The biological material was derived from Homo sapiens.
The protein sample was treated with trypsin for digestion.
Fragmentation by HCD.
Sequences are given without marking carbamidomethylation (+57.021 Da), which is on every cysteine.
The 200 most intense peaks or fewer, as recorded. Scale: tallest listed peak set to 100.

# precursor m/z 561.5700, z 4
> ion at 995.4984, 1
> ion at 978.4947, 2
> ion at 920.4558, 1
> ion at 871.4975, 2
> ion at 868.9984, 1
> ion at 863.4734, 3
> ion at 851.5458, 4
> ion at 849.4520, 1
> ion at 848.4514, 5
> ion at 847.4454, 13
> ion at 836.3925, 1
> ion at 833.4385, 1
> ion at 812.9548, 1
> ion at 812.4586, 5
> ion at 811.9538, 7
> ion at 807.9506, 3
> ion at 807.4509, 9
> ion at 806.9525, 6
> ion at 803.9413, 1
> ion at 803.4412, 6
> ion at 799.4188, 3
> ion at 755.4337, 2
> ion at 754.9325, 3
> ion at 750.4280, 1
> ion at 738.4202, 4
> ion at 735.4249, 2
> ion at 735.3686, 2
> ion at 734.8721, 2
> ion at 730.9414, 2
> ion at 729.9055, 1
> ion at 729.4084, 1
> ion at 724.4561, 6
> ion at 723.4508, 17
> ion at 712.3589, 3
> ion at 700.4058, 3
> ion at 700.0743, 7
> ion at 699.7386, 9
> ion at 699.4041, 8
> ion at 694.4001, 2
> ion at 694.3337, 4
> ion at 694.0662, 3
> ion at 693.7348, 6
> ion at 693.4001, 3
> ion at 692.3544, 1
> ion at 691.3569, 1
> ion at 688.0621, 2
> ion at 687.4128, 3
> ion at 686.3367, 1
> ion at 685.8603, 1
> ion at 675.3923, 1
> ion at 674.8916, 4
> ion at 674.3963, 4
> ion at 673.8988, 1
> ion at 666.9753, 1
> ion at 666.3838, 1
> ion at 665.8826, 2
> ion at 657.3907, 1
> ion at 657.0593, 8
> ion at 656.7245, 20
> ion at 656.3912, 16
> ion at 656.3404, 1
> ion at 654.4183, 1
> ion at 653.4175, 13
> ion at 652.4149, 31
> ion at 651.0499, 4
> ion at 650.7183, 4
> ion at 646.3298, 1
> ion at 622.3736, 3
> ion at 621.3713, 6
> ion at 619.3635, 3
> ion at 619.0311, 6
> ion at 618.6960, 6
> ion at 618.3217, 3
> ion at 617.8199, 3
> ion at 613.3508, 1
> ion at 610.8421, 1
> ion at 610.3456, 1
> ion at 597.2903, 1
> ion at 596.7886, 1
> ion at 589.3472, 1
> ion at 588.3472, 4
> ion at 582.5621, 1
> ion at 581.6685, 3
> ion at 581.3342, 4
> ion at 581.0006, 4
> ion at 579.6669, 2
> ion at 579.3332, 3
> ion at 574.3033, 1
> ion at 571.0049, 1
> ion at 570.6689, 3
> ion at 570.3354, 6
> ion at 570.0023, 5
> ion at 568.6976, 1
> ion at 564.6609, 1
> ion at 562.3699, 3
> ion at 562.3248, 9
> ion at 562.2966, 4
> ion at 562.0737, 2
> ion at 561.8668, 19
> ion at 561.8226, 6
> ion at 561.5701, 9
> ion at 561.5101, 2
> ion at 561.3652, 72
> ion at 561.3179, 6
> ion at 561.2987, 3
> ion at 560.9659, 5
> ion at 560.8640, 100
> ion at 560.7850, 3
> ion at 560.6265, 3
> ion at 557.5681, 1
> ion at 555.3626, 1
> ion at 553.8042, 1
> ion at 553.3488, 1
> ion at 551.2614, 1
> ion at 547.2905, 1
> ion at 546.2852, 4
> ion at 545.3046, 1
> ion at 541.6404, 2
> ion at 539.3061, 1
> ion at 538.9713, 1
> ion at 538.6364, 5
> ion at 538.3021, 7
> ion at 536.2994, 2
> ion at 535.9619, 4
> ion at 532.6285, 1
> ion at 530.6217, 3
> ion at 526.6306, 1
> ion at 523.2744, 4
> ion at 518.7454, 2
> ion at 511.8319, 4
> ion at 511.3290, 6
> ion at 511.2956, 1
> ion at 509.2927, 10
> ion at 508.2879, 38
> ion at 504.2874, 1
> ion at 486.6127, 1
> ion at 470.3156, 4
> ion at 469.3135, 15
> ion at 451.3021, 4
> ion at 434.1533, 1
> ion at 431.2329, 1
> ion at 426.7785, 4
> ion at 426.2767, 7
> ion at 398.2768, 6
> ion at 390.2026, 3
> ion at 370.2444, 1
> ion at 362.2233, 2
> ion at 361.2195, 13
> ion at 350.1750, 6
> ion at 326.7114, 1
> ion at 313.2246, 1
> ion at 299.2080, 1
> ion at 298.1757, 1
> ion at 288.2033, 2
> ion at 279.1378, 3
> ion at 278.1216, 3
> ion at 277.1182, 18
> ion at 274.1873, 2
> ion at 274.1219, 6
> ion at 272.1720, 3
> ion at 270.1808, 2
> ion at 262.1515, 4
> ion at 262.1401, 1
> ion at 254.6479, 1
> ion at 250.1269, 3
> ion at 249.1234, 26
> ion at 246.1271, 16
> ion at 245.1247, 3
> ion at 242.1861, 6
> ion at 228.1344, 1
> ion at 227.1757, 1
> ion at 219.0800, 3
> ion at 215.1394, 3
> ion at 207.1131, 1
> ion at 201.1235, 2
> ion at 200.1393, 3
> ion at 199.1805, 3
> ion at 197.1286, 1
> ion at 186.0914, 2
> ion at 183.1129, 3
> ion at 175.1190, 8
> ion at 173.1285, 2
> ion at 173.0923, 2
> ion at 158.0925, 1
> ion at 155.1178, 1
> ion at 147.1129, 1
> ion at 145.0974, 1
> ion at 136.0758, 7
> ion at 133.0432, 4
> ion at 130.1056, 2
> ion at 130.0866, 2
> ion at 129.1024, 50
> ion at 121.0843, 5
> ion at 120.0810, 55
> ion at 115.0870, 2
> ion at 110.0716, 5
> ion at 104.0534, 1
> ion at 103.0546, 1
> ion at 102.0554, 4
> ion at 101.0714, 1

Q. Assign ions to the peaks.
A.
* 101.07 = Q immonium
* 102.06 = E immonium
* 110.07 = H immonium
* 120.08 = F immonium
* 121.08 = F immonium M+1
* 158.09 = y1-NH3
* 175.12 = y1
* 199.18 = LL-CO internal
* 200.14 = NI-CO internal
* 227.18 = LL internal
* 228.13 = NI internal
* 242.19 = LK internal
* 245.12 = y2-NH3
* 249.12 = a2
* 250.13 = a2 M+1
* 254.65 = y4 2+
* 262.15 = y2
* 277.12 = b2
* 278.12 = b2 M+1
* 361.22 = y3
* 362.22 = y3 M+1
* 370.24 = QKL internal
* 390.20 = b3
* 504.29 = b8-NH3 2+
* 508.29 = y4
* 509.29 = y4 M+1
* 538.30 = y13 3+
* 538.64 = y13 3+ M+1
* 538.97 = y13 3+ M+2
* 539.31 = y13 3+ M+3
* 541.64 = b13 3+
* 553.80 = y9 2+
* 561.57 = parent 4+
* 561.82 = parent 4+ M+1
* 562.07 = parent 4+ M+2
* 579.33 = b14 3+
* 579.67 = b14 3+ M+1
* 581.00 = y14 3+
* 581.33 = y14 3+ M+1
* 581.67 = y14 3+ M+2
* 610.35 = y10 2+
* 610.84 = y10 2+ M+1
* 618.70 = y15 3+
* 619.03 = y15 3+ M+1
* 619.36 = y15 3+ M+2
* 621.37 = y5
* 622.37 = y5 M+1
* 656.39 = y16 3+
* 656.72 = y16 3+ M+1
* 657.06 = y16 3+ M+2
* 657.39 = y16 3+ M+3
* 665.88 = y11-NH3 2+
* 666.38 = y11-NH3 2+ M+1
* 674.40 = y11 2+
* 674.89 = y11 2+ M+1
* 675.39 = y11 2+ M+2
* 699.40 = y17 3+
* 699.74 = y17 3+ M+1
* 700.07 = y17 3+ M+2
* 700.41 = y17 3+ M+3
* 729.41 = y12-H2O 2+
* 729.91 = y12-NH3 2+
* 738.42 = y12 2+
* 750.43 = b6-H2O
* 754.93 = b12 2+
* 755.43 = b12 2+ M+1
* 803.44 = b13-NH3 2+
* 803.94 = b13-NH3 2+ M+1
* 806.95 = y13 2+
* 807.45 = y13 2+ M+1
* 807.95 = y13 2+ M+2
* 811.95 = b13 2+
* 812.46 = b13 2+ M+1
* 812.95 = b13 2+ M+2
* 863.47 = y7
* 978.49 = y8

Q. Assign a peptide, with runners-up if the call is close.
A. FELLKHQKLKDQNIFVSR (99%)